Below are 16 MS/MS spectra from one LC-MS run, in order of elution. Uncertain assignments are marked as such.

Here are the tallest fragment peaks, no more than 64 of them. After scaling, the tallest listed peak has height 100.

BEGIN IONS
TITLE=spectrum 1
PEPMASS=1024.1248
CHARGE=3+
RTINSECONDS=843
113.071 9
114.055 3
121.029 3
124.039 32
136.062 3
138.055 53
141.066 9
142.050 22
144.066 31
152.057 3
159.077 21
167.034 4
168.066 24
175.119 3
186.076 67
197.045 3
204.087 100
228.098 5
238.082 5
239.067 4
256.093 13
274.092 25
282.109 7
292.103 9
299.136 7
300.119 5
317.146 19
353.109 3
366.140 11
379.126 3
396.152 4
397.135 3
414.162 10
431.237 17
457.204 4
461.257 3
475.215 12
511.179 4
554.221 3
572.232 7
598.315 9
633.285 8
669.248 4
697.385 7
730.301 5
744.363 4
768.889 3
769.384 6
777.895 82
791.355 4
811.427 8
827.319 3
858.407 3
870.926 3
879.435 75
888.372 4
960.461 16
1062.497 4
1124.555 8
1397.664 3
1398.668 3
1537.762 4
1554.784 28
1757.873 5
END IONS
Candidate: [TMT6plex]-GSSHVNPTDANAR plus O-linked sugar of composition HexNAc3Hex2NeuAc2 (+1515.535 Da), site not determined
Match probability: 90%
Peak annotations: [(138.055, "HexNAc fragment oxonium"), (144.066, "HexNAc fragment oxonium"), (168.066, "HexNAc-2H2O oxonium"), (175.119, "y1"), (186.076, "HexNAc-H2O oxonium"), (204.087, "HexNAc oxonium"), (274.092, "NeuAc-H2O oxonium"), (292.103, "NeuAc oxonium"), (366.140, "HexHexNAc oxonium"), (431.237, "y4"), (461.257, "b3"), (598.315, "b4"), (697.385, "b5"), (744.363, "y7"), (777.895, "Y0++"), (811.427, "b6"), (858.407, "y8"), (879.435, "Y1++"), (1124.555, "b9"), (1554.784, "Y0"), (1757.873, "Y1")]

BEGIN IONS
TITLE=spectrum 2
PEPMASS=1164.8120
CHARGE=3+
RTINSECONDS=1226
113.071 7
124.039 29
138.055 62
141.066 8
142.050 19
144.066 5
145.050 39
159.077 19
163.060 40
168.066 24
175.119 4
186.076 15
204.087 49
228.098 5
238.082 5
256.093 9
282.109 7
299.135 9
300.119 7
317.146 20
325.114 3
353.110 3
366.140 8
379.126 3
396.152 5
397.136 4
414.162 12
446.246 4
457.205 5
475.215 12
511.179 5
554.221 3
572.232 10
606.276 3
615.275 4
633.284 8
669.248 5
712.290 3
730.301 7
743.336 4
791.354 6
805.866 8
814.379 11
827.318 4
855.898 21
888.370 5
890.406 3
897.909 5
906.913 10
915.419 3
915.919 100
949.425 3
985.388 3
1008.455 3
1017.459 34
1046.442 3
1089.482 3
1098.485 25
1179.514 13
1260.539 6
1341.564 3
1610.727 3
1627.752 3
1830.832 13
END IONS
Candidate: [TMT6plex]-SEC[Carbamidomethyl]HFYNGTQR plus an N-glycan near 1865 Da; its composition is open
Match probability: 90%
Peak annotations: [(138.055, "HexNAc fragment oxonium"), (141.066, "internal-GT-H2O"), (144.066, "HexNAc fragment oxonium"), (159.077, "internal-GT"), (168.066, "HexNAc-2H2O oxonium"), (175.119, "y1"), (186.076, "HexNAc-H2O oxonium"), (204.087, "HexNAc oxonium"), (366.140, "HexHexNAc oxonium"), (446.246, "b2"), (606.276, "b3"), (743.336, "b4"), (814.379, "Y0++"), (890.406, "b5"), (915.919, "Y1++"), (1017.459, "Y2++"), (1098.485, "Y3++"), (1179.514, "Y4++"), (1260.539, "Y5++"), (1627.752, "Y0"), (1830.832, "Y1")]

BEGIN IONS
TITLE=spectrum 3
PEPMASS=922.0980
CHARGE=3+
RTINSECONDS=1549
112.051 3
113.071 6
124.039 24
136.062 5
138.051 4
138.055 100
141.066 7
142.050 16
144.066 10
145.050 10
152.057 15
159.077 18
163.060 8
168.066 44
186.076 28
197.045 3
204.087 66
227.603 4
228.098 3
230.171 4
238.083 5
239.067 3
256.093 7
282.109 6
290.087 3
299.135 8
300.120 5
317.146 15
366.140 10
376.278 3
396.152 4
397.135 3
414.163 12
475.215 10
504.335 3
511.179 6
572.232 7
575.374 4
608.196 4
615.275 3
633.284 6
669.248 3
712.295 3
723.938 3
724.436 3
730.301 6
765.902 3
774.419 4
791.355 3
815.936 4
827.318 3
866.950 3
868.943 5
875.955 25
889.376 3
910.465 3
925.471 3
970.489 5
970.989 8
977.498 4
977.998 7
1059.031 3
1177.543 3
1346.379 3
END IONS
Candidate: [TMT6plex]-NETHFDAGAK[TMT6plex] carrying about 1216 Da of N-glycan of unsettled composition
Match probability: 90%
Peak annotations: [(138.055, "HexNAc fragment oxonium"), (144.066, "HexNAc fragment oxonium"), (168.066, "HexNAc-2H2O oxonium"), (186.076, "HexNAc-H2O oxonium"), (204.087, "HexNAc oxonium"), (230.171, "whole tag"), (366.140, "HexHexNAc oxonium"), (376.278, "y1"), (504.335, "y3"), (575.374, "y4"), (774.419, "Y0++"), (875.955, "Y1++"), (977.498, "Y2++"), (977.998, "Y2++ M+1")]

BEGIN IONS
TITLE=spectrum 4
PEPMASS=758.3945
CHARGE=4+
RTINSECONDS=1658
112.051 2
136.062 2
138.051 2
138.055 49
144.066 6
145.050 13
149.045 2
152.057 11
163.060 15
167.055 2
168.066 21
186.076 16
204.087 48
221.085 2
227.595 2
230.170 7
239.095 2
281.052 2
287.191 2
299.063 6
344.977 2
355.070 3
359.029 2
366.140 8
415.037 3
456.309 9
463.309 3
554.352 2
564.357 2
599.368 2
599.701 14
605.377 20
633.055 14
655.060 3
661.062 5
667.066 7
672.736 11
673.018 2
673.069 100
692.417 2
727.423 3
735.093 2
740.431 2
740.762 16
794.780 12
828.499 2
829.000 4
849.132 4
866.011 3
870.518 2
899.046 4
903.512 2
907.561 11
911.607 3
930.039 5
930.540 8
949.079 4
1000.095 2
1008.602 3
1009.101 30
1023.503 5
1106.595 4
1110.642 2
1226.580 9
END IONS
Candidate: [TMT6plex]-GPGIK[TMT6plex]PNQTSK[TMT6plex] carrying about 1216 Da of N-glycan of unsettled composition
Match probability: 90%
Peak annotations: [(138.055, "HexNAc fragment oxonium"), (144.066, "HexNAc fragment oxonium"), (168.066, "HexNAc-2H2O oxonium"), (186.076, "HexNAc-H2O oxonium"), (204.087, "HexNAc oxonium"), (230.170, "whole tag"), (287.191, "b1"), (366.140, "HexHexNAc oxonium"), (456.309, "b5++"), (463.309, "y2"), (554.352, "b4"), (564.357, "y3"), (605.377, "Y0+++"), (673.069, "Y1+++"), (692.417, "y4"), (740.762, "Y2+++"), (794.780, "Y3+++"), (903.512, "y6"), (907.561, "Y0++"), (911.607, "b5"), (1009.101, "Y1++"), (1110.642, "Y2++")]

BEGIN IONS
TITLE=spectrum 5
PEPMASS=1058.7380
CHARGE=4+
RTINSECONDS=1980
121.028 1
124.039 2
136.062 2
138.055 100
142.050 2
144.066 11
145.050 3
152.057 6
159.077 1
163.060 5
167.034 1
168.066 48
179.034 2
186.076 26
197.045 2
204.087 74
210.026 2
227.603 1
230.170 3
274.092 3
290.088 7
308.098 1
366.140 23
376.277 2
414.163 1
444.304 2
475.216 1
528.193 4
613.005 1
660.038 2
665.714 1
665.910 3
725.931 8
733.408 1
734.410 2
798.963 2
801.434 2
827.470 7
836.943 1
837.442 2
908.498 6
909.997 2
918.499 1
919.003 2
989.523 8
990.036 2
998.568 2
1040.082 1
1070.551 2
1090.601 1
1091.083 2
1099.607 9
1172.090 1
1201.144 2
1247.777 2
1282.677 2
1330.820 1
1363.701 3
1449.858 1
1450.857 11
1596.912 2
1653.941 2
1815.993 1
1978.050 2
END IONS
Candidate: no peptide assigned

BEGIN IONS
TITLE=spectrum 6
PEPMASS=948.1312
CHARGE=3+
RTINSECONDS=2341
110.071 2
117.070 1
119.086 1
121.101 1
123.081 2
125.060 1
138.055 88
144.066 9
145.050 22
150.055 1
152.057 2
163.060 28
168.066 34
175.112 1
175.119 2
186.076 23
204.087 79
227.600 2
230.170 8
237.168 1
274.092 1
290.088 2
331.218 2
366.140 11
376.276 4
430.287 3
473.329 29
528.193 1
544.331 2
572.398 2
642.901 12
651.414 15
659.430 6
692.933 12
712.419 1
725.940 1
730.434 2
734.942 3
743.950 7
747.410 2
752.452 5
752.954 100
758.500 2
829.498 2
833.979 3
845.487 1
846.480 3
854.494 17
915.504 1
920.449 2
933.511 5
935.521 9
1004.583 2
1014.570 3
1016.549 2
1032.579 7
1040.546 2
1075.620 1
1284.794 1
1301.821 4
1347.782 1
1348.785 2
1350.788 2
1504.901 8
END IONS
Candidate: [TMT6plex]-TVNVSVPK[TMT6plex] with an N-glycan of about 1541 Da, composition not settled
Match probability: 90%
Peak annotations: [(138.055, "HexNAc fragment oxonium"), (144.066, "HexNAc fragment oxonium"), (168.066, "HexNAc-2H2O oxonium"), (186.076, "HexNAc-H2O oxonium"), (204.087, "HexNAc oxonium"), (230.170, "whole tag"), (237.168, "y2++"), (331.218, "b1"), (366.140, "HexHexNAc oxonium"), (376.276, "y1"), (430.287, "b2"), (473.329, "y2"), (528.193, "Hex2HexNAc oxonium"), (544.331, "b3"), (572.398, "y3"), (651.414, "Y0++"), (659.430, "y4"), (712.419, "b5-H2O"), (730.434, "b5"), (752.954, "Y1++"), (758.500, "y5"), (829.498, "b6"), (854.494, "Y2++"), (935.521, "Y3++"), (1016.549, "Y4++"), (1301.821, "Y0"), (1504.901, "Y1")]

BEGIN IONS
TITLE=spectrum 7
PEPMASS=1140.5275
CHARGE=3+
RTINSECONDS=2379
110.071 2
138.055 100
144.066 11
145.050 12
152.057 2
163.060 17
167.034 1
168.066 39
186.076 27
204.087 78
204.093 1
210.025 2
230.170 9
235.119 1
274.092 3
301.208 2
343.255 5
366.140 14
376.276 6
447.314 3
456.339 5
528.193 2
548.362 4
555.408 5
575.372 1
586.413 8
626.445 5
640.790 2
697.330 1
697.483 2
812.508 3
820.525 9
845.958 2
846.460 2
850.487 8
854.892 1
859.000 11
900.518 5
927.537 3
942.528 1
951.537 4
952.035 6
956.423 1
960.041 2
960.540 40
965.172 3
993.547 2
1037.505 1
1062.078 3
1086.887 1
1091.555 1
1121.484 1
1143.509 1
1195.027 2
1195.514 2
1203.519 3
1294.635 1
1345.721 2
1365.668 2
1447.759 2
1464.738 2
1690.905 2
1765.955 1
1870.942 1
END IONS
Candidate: [TMT6plex]-LIVAADDN[Glycan:HexNAc2Hex8]QTAK[TMT6plex]
Match probability: 90%
Intensity explained: 75%
Cleavages seen: 10 of 11
Peak annotations: [(138.055, "HexNAc fragment oxonium"), (144.066, "HexNAc fragment oxonium"), (168.066, "HexNAc-2H2O oxonium"), (186.076, "HexNAc-H2O oxonium"), (204.087, "HexNAc oxonium"), (230.170, "whole tag"), (343.255, "b1"), (366.140, "HexHexNAc oxonium"), (376.276, "y1"), (447.314, "y2"), (456.339, "b2"), (528.193, "Hex2HexNAc oxonium"), (548.362, "y3"), (555.408, "b3"), (626.445, "b4"), (697.483, "b5"), (812.508, "b6"), (859.000, "Y0++"), (927.537, "b7"), (960.540, "Y1++"), (1062.078, "Y2++"), (1091.555, "y8")]

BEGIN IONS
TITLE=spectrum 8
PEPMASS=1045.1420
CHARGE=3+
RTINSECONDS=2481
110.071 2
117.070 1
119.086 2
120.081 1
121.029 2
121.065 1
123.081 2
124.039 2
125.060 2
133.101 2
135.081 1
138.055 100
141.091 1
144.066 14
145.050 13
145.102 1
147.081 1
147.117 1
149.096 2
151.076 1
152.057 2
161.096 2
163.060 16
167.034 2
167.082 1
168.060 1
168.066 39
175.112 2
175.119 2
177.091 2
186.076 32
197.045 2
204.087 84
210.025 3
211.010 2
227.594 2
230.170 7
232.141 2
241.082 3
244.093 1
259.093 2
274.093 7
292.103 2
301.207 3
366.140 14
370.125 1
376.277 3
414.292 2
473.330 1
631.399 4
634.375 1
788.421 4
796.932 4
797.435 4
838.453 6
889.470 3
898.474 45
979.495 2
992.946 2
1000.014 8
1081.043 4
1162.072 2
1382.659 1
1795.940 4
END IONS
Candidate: [TMT6plex]-ALGYENATQALGR carrying about 1541 Da of N-glycan of unsettled composition
Match probability: 90%
Peak annotations: [(138.055, "HexNAc fragment oxonium"), (144.066, "HexNAc fragment oxonium"), (168.066, "HexNAc-2H2O oxonium"), (175.119, "y1"), (186.076, "HexNAc-H2O oxonium"), (204.087, "HexNAc oxonium"), (230.170, "whole tag"), (232.141, "y2"), (244.093, "internal-EN"), (301.207, "b1"), (366.140, "HexHexNAc oxonium"), (414.292, "b2"), (634.375, "b4"), (796.932, "Y0++"), (797.435, "Y0++ M+1"), (898.474, "Y1++"), (1000.014, "Y2++"), (1081.043, "Y3++"), (1162.072, "Y4++"), (1795.940, "Y1")]

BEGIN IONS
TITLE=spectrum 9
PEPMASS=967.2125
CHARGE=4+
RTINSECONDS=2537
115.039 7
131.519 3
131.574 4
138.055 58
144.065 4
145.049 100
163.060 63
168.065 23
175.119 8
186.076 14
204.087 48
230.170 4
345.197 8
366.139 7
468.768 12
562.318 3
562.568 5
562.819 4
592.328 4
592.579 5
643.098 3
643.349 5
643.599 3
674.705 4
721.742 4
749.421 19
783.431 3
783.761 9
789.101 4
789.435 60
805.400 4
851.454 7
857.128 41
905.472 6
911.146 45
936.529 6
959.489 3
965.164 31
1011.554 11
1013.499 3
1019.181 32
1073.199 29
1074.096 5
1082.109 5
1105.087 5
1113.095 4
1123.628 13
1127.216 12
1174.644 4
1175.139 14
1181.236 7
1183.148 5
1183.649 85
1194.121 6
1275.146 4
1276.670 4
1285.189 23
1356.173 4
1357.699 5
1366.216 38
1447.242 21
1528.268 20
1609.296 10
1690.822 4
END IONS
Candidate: [TMT6plex]-DIGRNVTIEC[Carbamidomethyl]PFK[TMT6plex]R, glycosylated (about 1703 Da of glycan, composition uncertain)
Match probability: 90%
Peak annotations: [(138.055, "HexNAc fragment oxonium"), (144.065, "HexNAc fragment oxonium"), (168.065, "HexNAc-2H2O oxonium"), (175.119, "y1"), (186.076, "HexNAc-H2O oxonium"), (204.087, "HexNAc oxonium"), (230.170, "whole tag"), (345.197, "b1"), (366.139, "HexHexNAc oxonium"), (468.768, "y5++"), (592.328, "Y1++++"), (592.579, "Y1++++ M+1"), (643.098, "Y2++++"), (643.349, "Y2++++ M+1"), (643.599, "Y2++++ M+2"), (721.742, "Y0+++"), (789.435, "Y1+++"), (857.128, "Y2+++"), (911.146, "Y3+++"), (936.529, "y5"), (965.164, "Y4+++"), (1019.181, "Y5+++"), (1082.109, "Y0++"), (1183.649, "Y1++"), (1285.189, "Y2++"), (1366.216, "Y3++"), (1447.242, "Y4++"), (1528.268, "Y5++")]

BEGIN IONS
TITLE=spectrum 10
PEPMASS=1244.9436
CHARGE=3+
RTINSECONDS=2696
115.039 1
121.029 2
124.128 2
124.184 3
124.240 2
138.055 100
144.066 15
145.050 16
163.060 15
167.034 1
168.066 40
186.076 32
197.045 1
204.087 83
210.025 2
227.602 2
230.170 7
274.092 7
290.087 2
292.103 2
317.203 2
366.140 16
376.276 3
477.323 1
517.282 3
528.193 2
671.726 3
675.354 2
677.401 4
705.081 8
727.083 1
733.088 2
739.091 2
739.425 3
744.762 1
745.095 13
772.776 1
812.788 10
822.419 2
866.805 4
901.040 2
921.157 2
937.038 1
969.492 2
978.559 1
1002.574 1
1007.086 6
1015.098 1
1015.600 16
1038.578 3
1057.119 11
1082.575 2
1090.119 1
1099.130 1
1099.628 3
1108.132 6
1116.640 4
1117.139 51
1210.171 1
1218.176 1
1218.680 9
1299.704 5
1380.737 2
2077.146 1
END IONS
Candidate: [TMT6plex]-SAEGTFFINK[TMT6plex]TK[TMT6plex] with an N-glycan of about 1703 Da, composition not settled
Match probability: 90%
Peak annotations: [(138.055, "HexNAc fragment oxonium"), (144.066, "HexNAc fragment oxonium"), (168.066, "HexNAc-2H2O oxonium"), (186.076, "HexNAc-H2O oxonium"), (204.087, "HexNAc oxonium"), (230.170, "whole tag"), (317.203, "b1"), (366.140, "HexHexNAc oxonium"), (376.276, "y1"), (477.323, "y2"), (517.282, "b3"), (528.193, "Hex2HexNAc oxonium"), (675.354, "b5"), (677.401, "Y0+++"), (745.095, "Y1+++"), (812.788, "Y2+++"), (822.419, "b6"), (866.805, "Y3+++"), (969.492, "b7"), (1015.600, "Y0++"), (1082.575, "b8"), (1117.139, "Y1++"), (1218.680, "Y2++"), (1299.704, "Y3++"), (1380.737, "Y4++")]

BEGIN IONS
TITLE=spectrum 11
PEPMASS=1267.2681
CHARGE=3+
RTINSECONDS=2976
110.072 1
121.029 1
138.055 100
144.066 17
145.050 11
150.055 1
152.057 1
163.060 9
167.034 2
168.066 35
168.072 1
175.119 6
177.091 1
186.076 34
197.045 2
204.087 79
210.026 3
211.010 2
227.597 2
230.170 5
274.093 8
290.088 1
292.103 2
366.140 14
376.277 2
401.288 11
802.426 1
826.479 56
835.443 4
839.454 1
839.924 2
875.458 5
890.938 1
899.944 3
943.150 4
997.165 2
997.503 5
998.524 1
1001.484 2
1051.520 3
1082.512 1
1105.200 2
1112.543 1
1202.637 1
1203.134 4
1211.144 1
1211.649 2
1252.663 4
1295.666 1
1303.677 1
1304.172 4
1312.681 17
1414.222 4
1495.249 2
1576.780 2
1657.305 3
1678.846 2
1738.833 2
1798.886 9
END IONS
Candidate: [TMT6plex]-AYVFERNQSVGDPNVDLIR plus an N-glycan near 1379 Da; its composition is open
Match probability: 90%
Peak annotations: [(138.055, "HexNAc fragment oxonium"), (144.066, "HexNAc fragment oxonium"), (168.066, "HexNAc-2H2O oxonium"), (175.119, "y1"), (186.076, "HexNAc-H2O oxonium"), (204.087, "HexNAc oxonium"), (230.170, "whole tag"), (366.140, "HexHexNAc oxonium"), (401.288, "y3"), (826.479, "y7"), (839.454, "b5"), (875.458, "Y1+++"), (943.150, "Y2+++"), (997.165, "Y3+++"), (997.503, "Y3+++ M+1"), (998.524, "y9"), (1105.200, "Y5+++"), (1211.144, "Y0++"), (1211.649, "Y0++ M+1"), (1295.666, "y12-NH3"), (1312.681, "y12"), (1414.222, "Y2++"), (1495.249, "Y3++"), (1657.305, "Y5++")]

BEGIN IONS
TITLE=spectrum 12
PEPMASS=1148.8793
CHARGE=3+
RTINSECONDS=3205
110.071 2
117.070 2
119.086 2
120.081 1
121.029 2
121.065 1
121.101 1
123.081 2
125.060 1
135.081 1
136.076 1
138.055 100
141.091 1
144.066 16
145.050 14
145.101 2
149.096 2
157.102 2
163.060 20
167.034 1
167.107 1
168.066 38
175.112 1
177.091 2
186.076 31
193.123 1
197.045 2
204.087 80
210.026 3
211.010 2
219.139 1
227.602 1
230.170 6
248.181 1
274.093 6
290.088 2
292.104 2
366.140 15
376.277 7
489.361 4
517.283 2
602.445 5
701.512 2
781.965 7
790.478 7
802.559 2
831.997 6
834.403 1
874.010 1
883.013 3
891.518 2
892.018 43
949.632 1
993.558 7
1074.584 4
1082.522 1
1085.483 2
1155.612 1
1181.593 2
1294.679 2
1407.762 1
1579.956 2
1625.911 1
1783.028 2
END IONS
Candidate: [TMT6plex]-SAENFTVLIK[TMT6plex] carrying about 1865 Da of N-glycan of unsettled composition
Match probability: 90%
Peak annotations: [(120.081, "immonium F"), (138.055, "HexNAc fragment oxonium"), (144.066, "HexNAc fragment oxonium"), (168.066, "HexNAc-2H2O oxonium"), (186.076, "HexNAc-H2O oxonium"), (204.087, "HexNAc oxonium"), (230.170, "whole tag"), (366.140, "HexHexNAc oxonium"), (376.277, "y1"), (489.361, "y2"), (517.283, "b3"), (602.445, "y3"), (701.512, "y4"), (790.478, "Y0++"), (802.559, "y5"), (892.018, "Y1++"), (949.632, "y6"), (993.558, "Y2++"), (1155.612, "Y4++"), (1579.956, "Y0"), (1783.028, "Y1")]

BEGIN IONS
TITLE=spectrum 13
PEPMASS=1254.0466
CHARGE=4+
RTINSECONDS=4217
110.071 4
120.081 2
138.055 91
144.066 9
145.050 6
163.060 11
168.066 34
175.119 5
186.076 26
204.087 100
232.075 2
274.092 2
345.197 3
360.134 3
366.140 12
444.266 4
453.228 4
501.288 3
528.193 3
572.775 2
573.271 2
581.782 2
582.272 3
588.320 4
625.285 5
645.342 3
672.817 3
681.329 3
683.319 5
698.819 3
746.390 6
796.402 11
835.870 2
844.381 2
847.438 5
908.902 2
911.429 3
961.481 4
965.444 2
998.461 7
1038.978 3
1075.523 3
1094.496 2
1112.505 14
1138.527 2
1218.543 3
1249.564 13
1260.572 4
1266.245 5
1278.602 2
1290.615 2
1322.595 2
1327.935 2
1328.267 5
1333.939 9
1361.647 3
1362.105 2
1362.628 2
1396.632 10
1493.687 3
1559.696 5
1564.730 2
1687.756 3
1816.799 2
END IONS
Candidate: [TMT6plex]-DVGSGTTN[Glycan:HexNAc2Hex5]NSQAC[Carbamidomethyl]AQFLEQYFHNSDLTEFMR
Match probability: 90%
Intensity explained: 89%
Cleavages seen: 27 of 30
Peak annotations: [(110.071, "immonium H"), (120.081, "immonium F"), (138.055, "HexNAc fragment oxonium"), (144.066, "HexNAc fragment oxonium"), (168.066, "HexNAc-2H2O oxonium"), (175.119, "y1"), (186.076, "HexNAc-H2O oxonium"), (204.087, "HexNAc oxonium"), (232.075, "internal-AC[Carbamidomethyl]"), (345.197, "b1"), (360.134, "internal-QAC[Carbamidomethyl]"), (366.140, "HexHexNAc oxonium"), (444.266, "b2"), (453.228, "y3"), (501.288, "b3"), (528.193, "Hex2HexNAc oxonium"), (582.272, "y4"), (588.320, "b4"), (625.285, "y10++"), (645.342, "b5"), (683.319, "y5"), (698.819, "y11++"), (746.390, "b6"), (796.402, "y6"), (835.870, "y13-NH3++"), (844.381, "y13++"), (847.438, "b7"), (908.902, "y14++"), (911.429, "y7"), (961.481, "b8"), (965.444, "y15++"), (998.461, "y8"), (1038.978, "y16++"), (1075.523, "b9"), (1094.496, "y9-H2O"), (1112.505, "y9"), (1138.527, "y18++"), (1218.543, "y19++"), (1249.564, "y10"), (1266.245, "Y0+++"), (1290.615, "b11"), (1333.939, "Y1+++"), (1361.647, "b12"), (1396.632, "y11"), (1559.696, "y12"), (1687.756, "y13"), (1816.799, "y14")]

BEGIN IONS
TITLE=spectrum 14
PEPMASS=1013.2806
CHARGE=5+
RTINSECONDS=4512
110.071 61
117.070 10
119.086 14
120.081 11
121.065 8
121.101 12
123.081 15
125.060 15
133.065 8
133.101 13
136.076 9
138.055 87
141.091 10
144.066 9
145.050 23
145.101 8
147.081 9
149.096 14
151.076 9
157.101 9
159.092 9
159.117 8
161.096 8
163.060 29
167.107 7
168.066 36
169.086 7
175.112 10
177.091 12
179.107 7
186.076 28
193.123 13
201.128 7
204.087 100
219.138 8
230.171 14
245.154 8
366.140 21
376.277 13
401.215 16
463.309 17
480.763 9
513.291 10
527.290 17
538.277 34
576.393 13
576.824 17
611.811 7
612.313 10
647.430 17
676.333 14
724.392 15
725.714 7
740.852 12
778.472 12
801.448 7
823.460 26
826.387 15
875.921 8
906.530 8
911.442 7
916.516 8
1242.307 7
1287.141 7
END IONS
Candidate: no reliable match

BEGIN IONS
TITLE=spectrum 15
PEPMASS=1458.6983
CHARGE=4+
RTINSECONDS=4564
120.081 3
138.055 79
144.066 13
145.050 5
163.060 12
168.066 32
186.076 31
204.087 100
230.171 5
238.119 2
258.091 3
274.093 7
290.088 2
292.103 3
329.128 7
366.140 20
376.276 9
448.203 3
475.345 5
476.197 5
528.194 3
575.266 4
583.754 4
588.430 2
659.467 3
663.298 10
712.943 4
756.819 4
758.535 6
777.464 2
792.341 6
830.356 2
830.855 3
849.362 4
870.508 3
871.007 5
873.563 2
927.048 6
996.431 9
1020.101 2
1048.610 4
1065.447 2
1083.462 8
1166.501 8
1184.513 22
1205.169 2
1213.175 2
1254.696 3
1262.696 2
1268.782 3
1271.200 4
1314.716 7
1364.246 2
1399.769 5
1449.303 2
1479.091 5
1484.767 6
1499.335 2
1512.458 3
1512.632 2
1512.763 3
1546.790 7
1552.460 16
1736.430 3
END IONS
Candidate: [TMT6plex]-SC[Carbamidomethyl]ADEGFSTPC[Carbamidomethyl]AFVVAVSGANGSVLWERPVAQDVALVK[TMT6plex] carrying about 1378 Da of N-glycan of unsettled composition, taking the precursor as the M+1 isotope peak
Match probability: 90%
Peak annotations: [(120.081, "immonium F"), (138.055, "HexNAc fragment oxonium"), (144.066, "HexNAc fragment oxonium"), (168.066, "HexNAc-2H2O oxonium"), (186.076, "HexNAc-H2O oxonium"), (204.087, "HexNAc oxonium"), (230.171, "whole tag"), (258.091, "internal-PC[Carbamidomethyl]"), (329.128, "internal-PC[Carbamidomethyl]A"), (366.140, "HexHexNAc oxonium"), (376.276, "y1"), (475.345, "y2"), (476.197, "internal-PC[Carbamidomethyl]AF"), (528.194, "Hex2HexNAc oxonium"), (575.266, "internal-PC[Carbamidomethyl]AFV"), (588.430, "y3"), (659.467, "y4"), (663.298, "b4"), (712.943, "y11++"), (758.535, "y5"), (777.464, "y12++"), (792.341, "b5"), (849.362, "b6"), (870.508, "y13++"), (871.007, "y13++ M+1"), (873.563, "y6"), (927.048, "y14++"), (996.431, "b7"), (1020.101, "y16++"), (1048.610, "y17++"), (1065.447, "b8-H2O"), (1083.462, "b8"), (1166.501, "b9-H2O"), (1184.513, "b9"), (1213.175, "y21++"), (1268.782, "y10"), (1484.767, "Y0+++"), (1512.632, "b12"), (1552.460, "Y1+++")]

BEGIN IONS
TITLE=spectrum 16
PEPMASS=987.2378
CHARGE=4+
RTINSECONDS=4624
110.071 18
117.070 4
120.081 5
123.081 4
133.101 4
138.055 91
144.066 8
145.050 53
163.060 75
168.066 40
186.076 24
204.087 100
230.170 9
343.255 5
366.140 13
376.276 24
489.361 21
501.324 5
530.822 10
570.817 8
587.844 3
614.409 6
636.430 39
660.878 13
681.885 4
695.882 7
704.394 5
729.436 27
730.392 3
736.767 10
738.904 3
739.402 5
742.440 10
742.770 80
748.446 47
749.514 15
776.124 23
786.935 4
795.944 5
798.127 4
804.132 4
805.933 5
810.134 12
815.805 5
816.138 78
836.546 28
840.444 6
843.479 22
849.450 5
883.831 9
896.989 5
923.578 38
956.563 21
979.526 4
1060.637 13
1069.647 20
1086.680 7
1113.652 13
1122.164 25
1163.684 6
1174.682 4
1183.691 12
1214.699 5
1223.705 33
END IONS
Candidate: [TMT6plex]-LSALDNLLNHSSIFLK[TMT6plex] carrying about 1703 Da of N-glycan of unsettled composition
Match probability: 90%
Peak annotations: [(110.071, "immonium H"), (120.081, "immonium F"), (138.055, "HexNAc fragment oxonium"), (144.066, "HexNAc fragment oxonium"), (168.066, "HexNAc-2H2O oxonium"), (186.076, "HexNAc-H2O oxonium"), (204.087, "HexNAc oxonium"), (230.170, "whole tag"), (343.255, "b1"), (366.140, "HexHexNAc oxonium"), (376.276, "y1"), (489.361, "y2"), (501.324, "b3"), (530.822, "y7++"), (587.844, "y8++"), (614.409, "b4"), (636.430, "y3"), (660.878, "b10++"), (695.882, "b11-NH3++"), (704.394, "b11++"), (729.436, "b5"), (738.904, "b12-H2O++"), (739.402, "b12-NH3++"), (748.446, "Y0+++"), (749.514, "y4"), (795.944, "b13-NH3++"), (816.138, "Y1+++"), (836.546, "y5"), (843.479, "b6"), (883.831, "Y2+++"), (923.578, "y6"), (956.563, "b7"), (1060.637, "y7"), (1069.647, "b8"), (1122.164, "Y0++"), (1174.682, "y8"), (1183.691, "b9"), (1223.705, "Y1++")]

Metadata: Source species: Mus musculus. This study builds a tissue-resolved N-glycoproteome and proteome atlas of adult male and female C57BL/6N mice across 19 tissues to find sex-linked glycosylation differences. For each tissue, digests from five male and five female mice plus a pooled reference were TMT11plex-labelled, then analysed as HILIC-enriched glycopeptide and unenriched peptide fractions. Sample details: strain: C57BL/6N; material: small intestine; extract: glycopeptide enriched (ZIC-HILIC); sex: 5 male and 5 female mice plus pooled reference in one TMT set. The digesting enzyme was trypsin. Spectra were recorded on Orbitrap Exploris 240 using HCD fragmentation.